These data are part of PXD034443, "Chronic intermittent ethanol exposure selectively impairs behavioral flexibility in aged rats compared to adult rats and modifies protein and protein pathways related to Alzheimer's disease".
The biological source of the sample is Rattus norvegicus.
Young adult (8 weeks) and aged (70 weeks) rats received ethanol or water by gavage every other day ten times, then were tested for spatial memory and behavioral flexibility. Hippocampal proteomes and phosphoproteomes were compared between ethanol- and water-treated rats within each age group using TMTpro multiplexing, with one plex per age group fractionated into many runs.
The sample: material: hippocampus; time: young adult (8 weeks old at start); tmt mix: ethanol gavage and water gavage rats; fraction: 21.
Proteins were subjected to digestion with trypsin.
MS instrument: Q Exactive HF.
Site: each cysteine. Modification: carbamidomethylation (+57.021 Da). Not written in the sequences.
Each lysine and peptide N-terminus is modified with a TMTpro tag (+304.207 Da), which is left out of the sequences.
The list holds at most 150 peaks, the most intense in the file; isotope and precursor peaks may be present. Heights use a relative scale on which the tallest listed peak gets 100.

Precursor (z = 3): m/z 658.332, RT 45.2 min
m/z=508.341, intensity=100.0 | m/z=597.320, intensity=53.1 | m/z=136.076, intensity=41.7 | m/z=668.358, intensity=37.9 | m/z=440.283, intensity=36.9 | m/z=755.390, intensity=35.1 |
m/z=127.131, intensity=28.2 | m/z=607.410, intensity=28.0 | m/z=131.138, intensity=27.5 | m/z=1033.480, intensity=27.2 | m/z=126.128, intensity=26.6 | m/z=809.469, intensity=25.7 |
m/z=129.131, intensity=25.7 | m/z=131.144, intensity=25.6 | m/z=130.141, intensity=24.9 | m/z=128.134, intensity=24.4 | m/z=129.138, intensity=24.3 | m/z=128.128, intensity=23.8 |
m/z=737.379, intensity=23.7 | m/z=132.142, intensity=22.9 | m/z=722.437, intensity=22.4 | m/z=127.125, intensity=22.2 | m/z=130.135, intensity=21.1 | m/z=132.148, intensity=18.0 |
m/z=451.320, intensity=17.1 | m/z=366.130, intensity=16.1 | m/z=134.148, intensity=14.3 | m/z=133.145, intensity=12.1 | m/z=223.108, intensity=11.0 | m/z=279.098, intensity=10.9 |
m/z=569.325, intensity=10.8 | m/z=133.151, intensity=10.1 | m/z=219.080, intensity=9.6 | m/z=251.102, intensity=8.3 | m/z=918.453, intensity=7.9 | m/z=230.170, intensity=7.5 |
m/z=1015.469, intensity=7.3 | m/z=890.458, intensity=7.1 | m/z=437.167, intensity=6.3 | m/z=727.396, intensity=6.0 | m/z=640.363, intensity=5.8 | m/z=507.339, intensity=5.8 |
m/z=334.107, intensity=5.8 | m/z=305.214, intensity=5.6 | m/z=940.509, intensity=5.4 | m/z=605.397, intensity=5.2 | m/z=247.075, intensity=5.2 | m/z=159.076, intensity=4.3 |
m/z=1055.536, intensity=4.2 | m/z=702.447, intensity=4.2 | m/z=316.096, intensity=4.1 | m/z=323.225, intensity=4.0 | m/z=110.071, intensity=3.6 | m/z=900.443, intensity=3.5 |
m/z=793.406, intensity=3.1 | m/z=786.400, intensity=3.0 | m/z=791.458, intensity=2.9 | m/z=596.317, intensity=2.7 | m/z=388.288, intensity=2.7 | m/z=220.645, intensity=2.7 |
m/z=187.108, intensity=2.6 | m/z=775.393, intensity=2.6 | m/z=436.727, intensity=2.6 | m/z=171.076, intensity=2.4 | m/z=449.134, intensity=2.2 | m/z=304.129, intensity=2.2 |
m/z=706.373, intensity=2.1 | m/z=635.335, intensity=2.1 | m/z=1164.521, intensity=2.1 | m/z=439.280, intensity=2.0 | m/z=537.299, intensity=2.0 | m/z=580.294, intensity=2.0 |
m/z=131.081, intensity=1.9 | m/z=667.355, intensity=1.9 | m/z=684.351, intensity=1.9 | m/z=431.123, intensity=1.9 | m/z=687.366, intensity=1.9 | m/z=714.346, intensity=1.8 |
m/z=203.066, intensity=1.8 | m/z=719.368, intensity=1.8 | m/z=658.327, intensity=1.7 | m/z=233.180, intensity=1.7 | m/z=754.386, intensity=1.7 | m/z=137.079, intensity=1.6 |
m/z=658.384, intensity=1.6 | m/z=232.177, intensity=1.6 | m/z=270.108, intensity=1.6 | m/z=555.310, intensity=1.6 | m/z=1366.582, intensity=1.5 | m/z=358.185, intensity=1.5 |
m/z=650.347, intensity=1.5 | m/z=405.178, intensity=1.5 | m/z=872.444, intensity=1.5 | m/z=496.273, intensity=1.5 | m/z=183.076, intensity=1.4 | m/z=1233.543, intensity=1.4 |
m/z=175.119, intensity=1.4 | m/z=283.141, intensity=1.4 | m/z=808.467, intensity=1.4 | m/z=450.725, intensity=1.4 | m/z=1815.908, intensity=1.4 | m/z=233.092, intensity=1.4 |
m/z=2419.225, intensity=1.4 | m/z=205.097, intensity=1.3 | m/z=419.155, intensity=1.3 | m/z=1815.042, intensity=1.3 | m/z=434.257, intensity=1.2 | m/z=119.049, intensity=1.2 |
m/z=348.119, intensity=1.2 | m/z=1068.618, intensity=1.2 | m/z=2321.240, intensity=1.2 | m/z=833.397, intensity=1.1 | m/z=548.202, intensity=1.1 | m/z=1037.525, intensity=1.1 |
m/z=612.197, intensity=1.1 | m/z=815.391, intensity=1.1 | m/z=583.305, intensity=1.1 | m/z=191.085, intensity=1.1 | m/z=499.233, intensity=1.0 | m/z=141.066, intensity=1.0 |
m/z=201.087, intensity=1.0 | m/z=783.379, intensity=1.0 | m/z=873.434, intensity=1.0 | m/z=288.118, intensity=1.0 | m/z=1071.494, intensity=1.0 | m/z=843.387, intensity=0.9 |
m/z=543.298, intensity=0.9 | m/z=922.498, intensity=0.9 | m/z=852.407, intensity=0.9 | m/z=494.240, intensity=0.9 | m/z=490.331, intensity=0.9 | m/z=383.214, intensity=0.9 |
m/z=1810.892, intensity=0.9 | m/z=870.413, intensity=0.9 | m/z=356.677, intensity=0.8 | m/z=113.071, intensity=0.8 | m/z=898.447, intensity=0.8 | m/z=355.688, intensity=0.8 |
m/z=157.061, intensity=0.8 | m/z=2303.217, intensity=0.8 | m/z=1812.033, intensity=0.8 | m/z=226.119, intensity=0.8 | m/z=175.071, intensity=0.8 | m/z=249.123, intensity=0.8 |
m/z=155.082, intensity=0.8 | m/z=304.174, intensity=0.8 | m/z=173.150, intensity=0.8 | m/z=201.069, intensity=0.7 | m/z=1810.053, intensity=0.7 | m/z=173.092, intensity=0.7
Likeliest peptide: YEASYDMSDVGK
P(correct): 0.98
Modifications: only the fixed ones; Chemical formula: C74[13C]14H135N15[15N]4O29S; Calculated mass: 1971.9745 Da; Share of listed intensity explained: 88%; Source protein: ATP-dependent 6-phosphofructokinase, platelet type (Pfkp, P47860); Residues: 764-775; Taxon: Rattus norvegicus; Neutral mass: 1971.974 Da
Annotation: 126.13 (reporter) | 127.13 (reporter) | 127.13 (reporter) | 128.13 (reporter) | 128.13 (reporter) | 129.13 (reporter) | 129.14 (reporter) | 130.14 (reporter) | 130.14 (reporter) | 131.08 (internal AS-CO) | 131.14 (reporter) | 131.14 (reporter) | 132.14 (reporter) | 132.15 (reporter) | 133.15 (reporter) | 133.15 (reporter) | 134.15 (reporter) | 136.08 (immonium Y) | 137.08 (immonium Y iso1) | 141.07 (internal AS-H2O) | 159.08 (internal AS) | 173.09 (internal EA-CO) | 175.07 (internal SD-CO) | 183.08 (internal EA-H2O) | 191.09 (internal MS-CO) | 201.07 (internal MS-H2O) | 201.09 (internal EA) | 203.07 (internal SD) | 219.08 (internal MS) | 223.11 (internal SY-CO) | 233.09 (internal SY-H2O) | 247.08 (internal DM) | 251.10 (internal SY) | 270.11 (internal EAS-H2O) | 279.10 (internal YD) | 288.12 (internal EAS) | 305.21 (intact tag) | 316.10 (internal DMS-H2O) | 334.11 (internal DMS) | 348.12 (internal SYD-H2O) | 366.13 (internal SYD) | 437.17 (internal ASYD) | 440.28 (a1) | 449.13 (internal DMSD) | 451.32 (y1) | 490.33 (y2-H2O) | 508.34 (y2) | 569.33 (a2) | 597.32 (b2) | 607.41 (y3) | 640.36 (a3) | 650.35 (b3-H2O) | 658.33 (parent(3+)) | 668.36 (b3) | 722.44 (y4) | 727.40 (a4) | 737.38 (b4-H2O) | 755.39 (b4) | 791.46 (y5-H2O) | 809.47 (y5) | 890.46 (a5) | 900.44 (b5-H2O) | 918.45 (b5) | 922.50 (y6-H2O) | 940.51 (y6) | 1015.47 (b6-H2O) | 1033.48 (b6) | 1037.53 (y7-H2O) | 1055.54 (y7) | 1164.52 (b7) | 1233.54 (b8-H2O) | 1366.58 (b9)